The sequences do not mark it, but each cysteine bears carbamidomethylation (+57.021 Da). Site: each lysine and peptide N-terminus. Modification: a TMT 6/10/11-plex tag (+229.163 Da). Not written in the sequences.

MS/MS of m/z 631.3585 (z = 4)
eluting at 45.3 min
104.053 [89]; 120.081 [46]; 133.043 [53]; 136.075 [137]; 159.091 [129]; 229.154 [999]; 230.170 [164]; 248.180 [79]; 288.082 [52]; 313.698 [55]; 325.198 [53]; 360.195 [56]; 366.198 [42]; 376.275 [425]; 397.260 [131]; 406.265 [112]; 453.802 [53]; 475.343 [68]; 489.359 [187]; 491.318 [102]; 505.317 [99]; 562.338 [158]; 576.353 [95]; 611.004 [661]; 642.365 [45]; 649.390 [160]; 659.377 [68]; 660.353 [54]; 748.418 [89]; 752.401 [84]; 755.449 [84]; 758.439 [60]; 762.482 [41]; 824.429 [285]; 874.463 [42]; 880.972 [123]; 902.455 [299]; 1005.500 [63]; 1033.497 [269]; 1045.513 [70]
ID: IYESRPNVTVDSGILCLK
Confidence: 90%
Formula: C106[13C]8H190N26[15N]2O33S
Theoretical neutral mass: 2521.3980 Da
Precursor error: +2.7 ppm
Share of listed intensity explained: 28%
Cleavages seen: 6 of 17
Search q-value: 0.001
Source protein: Gamma-glutamyl phosphate reductase (proA, A0ABX6NCR7)
Organism: Oceanidesulfovibrio marinus
Observed mass: 2521.405 Da
Peptide ends: one end was not made by the enzyme
Order not fixed by the main ion series: I1-D11, S12-G13
Fragment matches: 376.275 (y1), 489.359 (y2), 649.390 (y3), 325.198 (y3²⁺), 752.401 (b11²⁺), 824.429 (b13²⁺), 880.972 (b14²⁺), 133.043 (imm C(cam)), 136.075 (imm Y), 230.170 (cleaved tag)

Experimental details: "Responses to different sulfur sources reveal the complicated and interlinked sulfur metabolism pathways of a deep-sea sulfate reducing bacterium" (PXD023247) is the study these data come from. The material is from Oceanidesulfovibrio marinus. Sample conditions: run type: fraction series; strain: CS1; material: cells. Peptides were generated by digestion with trypsin. Fragment spectra were generated by HCD and measured on Q Exactive Plus.